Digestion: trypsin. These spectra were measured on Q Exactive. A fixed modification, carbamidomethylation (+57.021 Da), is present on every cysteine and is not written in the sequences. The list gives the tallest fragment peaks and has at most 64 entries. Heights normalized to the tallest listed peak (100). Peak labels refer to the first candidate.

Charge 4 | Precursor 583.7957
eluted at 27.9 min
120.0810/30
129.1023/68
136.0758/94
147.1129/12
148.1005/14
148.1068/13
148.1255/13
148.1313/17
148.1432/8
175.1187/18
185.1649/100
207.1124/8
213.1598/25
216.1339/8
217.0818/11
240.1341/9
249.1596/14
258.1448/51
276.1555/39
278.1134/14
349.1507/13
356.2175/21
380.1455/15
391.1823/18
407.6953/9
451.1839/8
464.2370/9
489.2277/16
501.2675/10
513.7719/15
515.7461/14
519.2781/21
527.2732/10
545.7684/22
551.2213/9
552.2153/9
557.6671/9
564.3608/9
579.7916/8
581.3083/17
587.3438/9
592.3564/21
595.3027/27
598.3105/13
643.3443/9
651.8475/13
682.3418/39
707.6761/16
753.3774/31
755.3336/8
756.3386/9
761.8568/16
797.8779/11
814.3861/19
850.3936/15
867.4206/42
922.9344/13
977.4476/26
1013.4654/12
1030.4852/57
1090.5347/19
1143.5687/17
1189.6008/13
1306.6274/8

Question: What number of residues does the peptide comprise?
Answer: 19 residues long.

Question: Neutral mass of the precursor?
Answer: A neutral mass of 2331.154 Da follows from (m/z − 1.00728) × 4.

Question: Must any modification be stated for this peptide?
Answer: The answer is no.

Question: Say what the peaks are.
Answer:
147.1129  y1+ +K
276.1555  y2+ +E
391.1823  y3+ +D
519.2781  y4+ +K
682.3418  y5+ +Y
753.3774  y6+ +A
867.4206  y7+ +N
1030.4852  y8+ +Y
515.7461  y8++
1143.5687  y9+ +I
1306.6274  y10+ +Y
761.8568  y12++ +SE
213.1598  b2+ +VI
592.3564  b5+ +KNH
513.7719  b9++
1189.6008  b10+ +Y
595.3027  b10++
651.8475  b11++ +I
527.2732  b13+++ +YN
129.1023  y1-H2O+
258.1448  y2-H2O+
501.2675  y4-H2O+
850.3936  y7-NH3+
1013.4654  y8-NH3+
185.1649  a2+
564.3608  a5+
217.0818  internal SE
278.1134  internal YN
349.1507  internal YNA
380.1455  internal SEY
451.1839  internal ASEY
120.0810  imm F
136.0758  imm Y

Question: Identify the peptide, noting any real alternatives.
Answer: VIKNHFASEYIYNAYKDEK
Conf.: confident

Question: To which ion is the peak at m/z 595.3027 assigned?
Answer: mz=595.3027; ion=b10++; description=the first 10 residues (VIKNHFASEY), charge 2+